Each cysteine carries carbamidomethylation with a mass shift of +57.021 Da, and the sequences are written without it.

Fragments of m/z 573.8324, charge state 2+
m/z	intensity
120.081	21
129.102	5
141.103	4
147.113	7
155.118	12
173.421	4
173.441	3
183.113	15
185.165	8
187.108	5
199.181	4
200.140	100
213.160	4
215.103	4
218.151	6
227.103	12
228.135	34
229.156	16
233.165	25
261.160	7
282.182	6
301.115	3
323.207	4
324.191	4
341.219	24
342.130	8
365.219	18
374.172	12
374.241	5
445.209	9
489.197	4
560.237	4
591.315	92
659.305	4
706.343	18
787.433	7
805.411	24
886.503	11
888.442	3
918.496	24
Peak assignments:
120.081	imm(F)
129.102	y1-H2O
147.113	y1
233.165	a2
261.160	b2
374.241	y3
787.433	y7
886.503	y8
Match: FIVNDAINIK [probable, 90%]
Chemical formula: C53H87N13O15; Calculated mass: 1145.6445 Da; Intensity explained: 15%; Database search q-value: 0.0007; Organism: Arabidopsis thaliana; Precursor neutral mass: 1145.650 Da; Residues the ladder does not order: F1-I2, N4-I7, N8-I9

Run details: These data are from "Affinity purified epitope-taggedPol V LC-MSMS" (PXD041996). Organism of origin: Arabidopsis thaliana. Recorded for this sample: strain: T87 cell line; material: cultured cells; genotype: stably expressing 3xFLAG-10xHis-NRPE1 and GFP; extract: anti-FLAG affinity purified Pol V complex; medium: JPL3 medium. Digested with trypsin. Instrument and fragmentation method: Q Exactive, HCD.